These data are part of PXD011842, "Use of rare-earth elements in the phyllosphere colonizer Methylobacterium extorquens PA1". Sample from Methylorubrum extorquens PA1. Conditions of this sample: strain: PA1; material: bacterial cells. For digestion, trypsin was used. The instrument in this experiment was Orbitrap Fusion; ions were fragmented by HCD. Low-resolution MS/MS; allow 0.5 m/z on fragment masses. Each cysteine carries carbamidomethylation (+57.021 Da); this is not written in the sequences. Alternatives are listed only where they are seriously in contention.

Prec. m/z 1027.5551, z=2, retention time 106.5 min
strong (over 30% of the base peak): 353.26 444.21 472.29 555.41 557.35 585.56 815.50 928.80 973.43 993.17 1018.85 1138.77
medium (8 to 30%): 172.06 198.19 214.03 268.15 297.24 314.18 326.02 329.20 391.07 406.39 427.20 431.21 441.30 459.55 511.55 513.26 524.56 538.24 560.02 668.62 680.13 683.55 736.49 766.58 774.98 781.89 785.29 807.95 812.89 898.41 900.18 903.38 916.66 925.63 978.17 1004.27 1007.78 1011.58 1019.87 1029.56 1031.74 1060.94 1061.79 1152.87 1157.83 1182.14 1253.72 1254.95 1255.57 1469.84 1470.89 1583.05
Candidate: FGPGLISEDLPEMIPAVLR [0.99]
PTMs: none | Chemical formula: C94H152N22O27S | Bond coverage: 10 of 18 | Taxon: Methylorubrum extorquens | Measured neutral mass: 2053.096 Da | Residues whose order the peaks leave open: F1-G2, P3-L5, S7-E8, P15-R19
What each peak is: 555.41 y_5; 668.62 y_6 +I; 928.80 y_8 +EM; 1138.77 y_10 +LP; 1253.72 y_11 +D; 1469.84 y_13 +SE; 1583.05 y_14 +I; 925.63 y_17++ +PGL; 472.29 b_5; 585.56 b_6 +I; 916.66 b_9 +SED; 1029.56 b_10 +L; 1255.57 b_12 +PE; 441.30 y_4-NH3; 898.41 b_9-H2O; 1011.58 b_10-H2O; 557.35 a_6; 1018.85 prec-H2O++; 1470.89 y_13 M+1